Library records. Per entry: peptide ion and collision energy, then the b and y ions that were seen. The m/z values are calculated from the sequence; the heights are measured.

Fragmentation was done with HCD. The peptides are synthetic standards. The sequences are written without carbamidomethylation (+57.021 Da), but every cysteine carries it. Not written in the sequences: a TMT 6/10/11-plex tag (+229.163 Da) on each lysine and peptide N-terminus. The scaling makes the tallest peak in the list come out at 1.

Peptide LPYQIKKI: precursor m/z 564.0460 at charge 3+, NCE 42
343.254(0.89) b1+
423.812(0.05) y3++
440.307(0.03) b2+
480.355(0.05) y4++
489.360(0.19) y2+
544.384(0.12) y5++
601.389(0.03) b6++
603.370(0.08) b3+
625.915(0.13) y6++
674.442(1.00) y7++
731.429(0.08) b4+
844.513(0.03) b5+
846.618(0.08) y3+
959.702(0.05) y4+
1087.760(0.03) y5+
1250.824(0.02) y6+
1347.876(0.01) y7+

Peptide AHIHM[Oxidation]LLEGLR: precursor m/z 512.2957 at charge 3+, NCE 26
175.119(0.25) y1+
219.637(0.02) b2++
288.203(0.01) y2+
301.207(0.04) b1+
344.708(1.00) b4++
418.226(0.80) b5++
424.239(0.08) y7++
438.266(0.61) b2+
474.267(0.29) y4+
474.768(0.37) b6++
492.768(0.63) y8++
531.310(0.17) b7++
549.310(0.12) y9++
551.350(0.87) b3+
587.351(0.48) y5+
595.831(0.15) b8++
624.342(0.20) b9++
680.884(0.07) b10++
688.409(0.13) b4+
700.435(0.67) y6+
847.471(0.51) y7+
984.530(0.06) y8+

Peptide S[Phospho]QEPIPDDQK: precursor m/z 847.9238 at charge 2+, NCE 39
376.276(0.36) y1+
397.169(0.14) b1+
416.224(0.06) y5++
504.334(0.83) y2+
525.227(0.02) b2+
619.361(0.37) y3+
654.270(0.13) b3+
734.388(0.04) y4+
751.323(0.03) b4+
831.441(1.00) y5+
864.407(0.02) b5+
944.525(0.05) y6+
1041.578(0.24) y7+
1170.620(0.02) y8+

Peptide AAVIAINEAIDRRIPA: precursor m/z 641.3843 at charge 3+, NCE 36
187.108(0.27) y2+
300.192(0.02) y3+
301.207(0.09) b1+
306.701(1.00) y5++
364.214(0.02) y6++
372.244(0.08) b2+
420.756(0.03) y7++
456.275(0.27) y8++
471.313(0.23) b3+
520.796(0.03) y9++
577.817(0.04) y10++
584.397(0.29) b4+
612.394(0.13) y5+
634.359(0.03) y11++
655.434(0.53) b5+
669.878(0.03) y12++
726.420(0.04) y13++
727.421(0.03) y6+
733.930(0.03) b12++
768.518(0.13) b6+
775.954(0.06) y14++
811.473(0.09) y15++
811.981(0.13) b13++
1011.604(0.05) b8+
1082.641(0.03) b9+
1310.752(0.09) b11+

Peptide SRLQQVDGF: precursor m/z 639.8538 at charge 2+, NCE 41
166.086(0.47) y1+
223.108(0.25) y2+
317.202(0.06) b1+
357.727(0.19) b4++
421.756(0.49) b5++
471.290(0.13) b6++
473.303(0.11) b2+
528.804(1.00) b7++
557.314(0.13) b8++
586.387(0.34) b3+
714.446(0.34) b4+
842.505(0.22) b5+
1056.600(0.13) b7+

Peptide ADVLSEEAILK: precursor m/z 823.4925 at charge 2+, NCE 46
301.207(0.13) b1+
376.276(0.20) y1+
416.234(1.00) b2+
489.360(0.12) y2+
515.303(0.38) b3+
602.444(0.03) y3+
628.387(0.17) b4+
673.481(0.03) y4+
715.419(0.09) b5+
844.461(0.11) b6+
973.504(0.13) b7+
1044.541(0.05) b8+

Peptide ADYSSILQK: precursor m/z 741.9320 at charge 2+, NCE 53
301.207(0.29) b1+
376.276(0.16) y1+
416.234(1.00) b2+
504.334(0.06) y2+
579.298(0.18) b3+
617.418(0.03) y3+
666.330(0.21) b4+
753.362(0.15) b5+
866.446(0.02) b6+